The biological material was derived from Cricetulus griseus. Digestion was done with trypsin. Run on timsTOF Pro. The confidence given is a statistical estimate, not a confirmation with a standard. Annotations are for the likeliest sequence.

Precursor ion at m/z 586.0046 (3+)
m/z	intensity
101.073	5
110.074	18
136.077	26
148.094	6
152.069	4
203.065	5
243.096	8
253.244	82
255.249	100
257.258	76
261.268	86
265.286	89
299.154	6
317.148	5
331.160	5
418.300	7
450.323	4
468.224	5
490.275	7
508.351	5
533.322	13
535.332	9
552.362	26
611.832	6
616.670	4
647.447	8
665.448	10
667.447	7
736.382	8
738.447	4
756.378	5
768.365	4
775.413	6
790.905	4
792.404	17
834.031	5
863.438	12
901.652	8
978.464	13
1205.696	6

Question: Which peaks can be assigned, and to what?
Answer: 552.362: y2 +TK(+304.21) | 665.448: y3 +L | 418.300: b1 +(+304.21)-L | 533.322: b2 +D | 792.404: b5 +SDG | 863.438: b6 +A | 978.464: b7 +D

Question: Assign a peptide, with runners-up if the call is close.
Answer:
* (+304.21)-LDSDGADLLTK(+304.21) (prob. 0.99)

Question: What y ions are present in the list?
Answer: y2 and y3.

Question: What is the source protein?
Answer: Cyclin-dependent kinase 16 (H671_xg19988, A0A061HYE8), residues 511 to 521 (other genes whose proteins hold it: 1).

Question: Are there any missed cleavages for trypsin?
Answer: Missed sites: 0.